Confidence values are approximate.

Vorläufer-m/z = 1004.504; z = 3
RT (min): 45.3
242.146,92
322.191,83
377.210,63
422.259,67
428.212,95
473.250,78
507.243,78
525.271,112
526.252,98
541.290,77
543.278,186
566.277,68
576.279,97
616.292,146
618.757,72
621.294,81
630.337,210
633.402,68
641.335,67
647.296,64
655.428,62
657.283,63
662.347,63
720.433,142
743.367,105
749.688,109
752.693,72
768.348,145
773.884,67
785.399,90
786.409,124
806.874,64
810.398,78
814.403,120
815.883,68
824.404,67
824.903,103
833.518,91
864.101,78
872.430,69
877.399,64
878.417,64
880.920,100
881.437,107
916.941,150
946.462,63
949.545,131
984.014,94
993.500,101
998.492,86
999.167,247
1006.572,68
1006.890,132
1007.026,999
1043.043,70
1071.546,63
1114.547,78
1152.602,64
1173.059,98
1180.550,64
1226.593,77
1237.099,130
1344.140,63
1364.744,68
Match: QTAEILEN(deam)DKDFELLTDSDLSVLVFR
Chance of being right: 45%
Other contenders: QTAEILENDKDFELLTDSDLSVLVFR isolated at M+1 (5%); something unlisted (50%)
A deamidated peptide is hard to tell from a heavier isotope of the unmodified one.
Observed mass: 3010.490 Da
Assigned peaks under the best match: 322.191 -> y2; 633.402 -> y5; 720.433 -> y6; 833.518 -> y7; 1364.744 -> y12; 543.278 -> b5; 785.399 -> b7; 824.404 -> b14^2; 880.920 -> b15^2; 1226.593 -> y21-NH3^2; 525.271 -> b5-H2O; 526.252 -> b5-NH3; 815.883 -> b14-NH3^2; 872.430 -> b15-NH3^2; 998.492 -> prec-H2O^3; 824.903 -> b14^2 13C

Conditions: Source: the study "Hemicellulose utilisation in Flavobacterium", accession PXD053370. In terms of species, the sample is from Flavobacterium sp. F52. Conditions of this sample: strain: DSM2064 (UW101); material: whole cells; medium: minimal A medium with xyloglucan. The sample was digested using trypsin. MS/MS acquired on Orbitrap Fusion.